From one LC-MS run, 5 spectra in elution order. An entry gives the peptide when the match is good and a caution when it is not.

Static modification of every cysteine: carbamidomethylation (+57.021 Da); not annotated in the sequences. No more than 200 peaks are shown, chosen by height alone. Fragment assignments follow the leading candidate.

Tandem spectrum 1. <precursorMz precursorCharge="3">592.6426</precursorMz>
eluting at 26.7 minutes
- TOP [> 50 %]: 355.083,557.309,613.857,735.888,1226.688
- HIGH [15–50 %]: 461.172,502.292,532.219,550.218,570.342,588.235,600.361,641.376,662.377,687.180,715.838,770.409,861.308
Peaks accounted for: 550.218 is y5, 557.309 is b10++, 1226.688 is b11 +L, 613.857 is b11++, 662.377 is b12++ +P, 735.888 is b13++ +M[Oxidation], 770.409 is b14-H2O++, 461.172 is int PM[Oxidation]SE
Possible sequences:
  K[Methyl]KVVIADCGQLPM[Oxidation]SEA	long shot
  KK[Methyl]VVIADCGQLPM[Oxidation]SEA	long shot
  KKVVIAD[Methyl]CGQLPM[Oxidation]SEA	long shot

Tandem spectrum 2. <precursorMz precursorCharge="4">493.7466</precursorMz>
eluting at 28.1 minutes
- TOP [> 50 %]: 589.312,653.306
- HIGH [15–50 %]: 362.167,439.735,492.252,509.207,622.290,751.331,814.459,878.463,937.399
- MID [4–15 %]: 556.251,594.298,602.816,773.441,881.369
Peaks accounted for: 556.251 is y4, 653.306 is y5 +P, 878.463 is y7 +PK, 439.735 is y7++, 509.207 is b4, 622.290 is b5 +L, 751.331 is b6 +E, 589.312 is y5-CH4SO, 814.459 is y7-CH4SO, 602.816 is y10-NH3++, 594.298 is a5
Possible sequences:
  VRNDLEETLPKPYM[Oxidation]AR with an aluminium ion in place of three protons (+23.958 Da); the site is not settled	toss-up

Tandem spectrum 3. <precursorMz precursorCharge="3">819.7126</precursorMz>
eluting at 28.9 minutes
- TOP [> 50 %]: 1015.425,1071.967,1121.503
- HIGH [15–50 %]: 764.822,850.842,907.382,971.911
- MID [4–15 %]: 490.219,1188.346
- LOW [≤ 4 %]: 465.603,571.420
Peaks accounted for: 490.219 is y7++, 764.822 is y12++, 850.842 is y14++ +GD, 907.382 is y15++ +L, 971.911 is y16++ +E, 1015.425 is y17++ +S, 1071.967 is y18++ +I, 1121.503 is y19++ +V
Possible sequences:
  SKVISELGDSAFEDQCGR[Methyl]CER	long shot
  SKVISELGDSAFEDQCGRCE[Methyl]R	long shot

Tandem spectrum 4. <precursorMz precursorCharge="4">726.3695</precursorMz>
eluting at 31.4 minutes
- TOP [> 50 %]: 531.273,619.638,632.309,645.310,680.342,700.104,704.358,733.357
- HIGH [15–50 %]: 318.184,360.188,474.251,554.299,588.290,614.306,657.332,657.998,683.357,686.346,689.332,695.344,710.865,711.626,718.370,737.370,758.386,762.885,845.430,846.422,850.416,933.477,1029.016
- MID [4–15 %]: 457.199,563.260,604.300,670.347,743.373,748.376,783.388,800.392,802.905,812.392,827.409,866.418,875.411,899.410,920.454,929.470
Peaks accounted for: 474.251 is y5, 531.273 is y6 +G, 632.309 is y7 +T, 733.357 is y8 +T, 933.477 is y10 +SL, 920.454 is y19++, 318.184 is b3 +AFV, 554.299 is b5 +VH, 683.357 is b6 +E, 619.638 is b17+++, 657.332 is b18+++ +L, 1029.016 is b19++ +S, 686.346 is b19+++, 614.306 is y7-H2O, 758.386 is b14-H2O++
Possible sequences:
  AFVVHELKDDLGKGGHELSLTTGNAGGR + an aluminium ion in place of three protons (+23.958 Da) (site open)	toss-up

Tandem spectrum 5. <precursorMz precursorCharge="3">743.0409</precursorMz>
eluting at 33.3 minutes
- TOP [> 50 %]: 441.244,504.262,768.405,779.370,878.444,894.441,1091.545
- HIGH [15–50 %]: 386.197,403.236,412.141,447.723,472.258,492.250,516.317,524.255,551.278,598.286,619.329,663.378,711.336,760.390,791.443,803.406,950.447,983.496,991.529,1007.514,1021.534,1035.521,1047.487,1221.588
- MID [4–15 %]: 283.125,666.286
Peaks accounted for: 403.236 is y3 +QQK, 516.317 is y4 +L, 663.378 is y5 +F, 803.406 is y14++, 894.441 is b8, 447.723 is b8++, 1007.514 is b9 +L, 504.262 is b9++, 386.197 is y3-NH3, 760.390 is y6-H2O, 441.244 is int LNNV
Possible sequences:
  LYM[Oxidation]PTKSGLNNVDDFLQQK	long shot

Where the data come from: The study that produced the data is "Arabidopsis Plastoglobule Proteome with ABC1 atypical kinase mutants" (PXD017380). Origin (species): Arabidopsis thaliana. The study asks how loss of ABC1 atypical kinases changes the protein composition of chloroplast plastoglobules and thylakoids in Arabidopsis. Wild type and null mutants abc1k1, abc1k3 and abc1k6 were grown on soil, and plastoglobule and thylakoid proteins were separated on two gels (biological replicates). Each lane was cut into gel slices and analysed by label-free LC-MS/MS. Sample conditions: strain: Col-0; time: 2.5 weeks growth; medium: soil, 16 hour photoperiod. Proteolysis: trypsin. These spectra were measured on Q Exactive.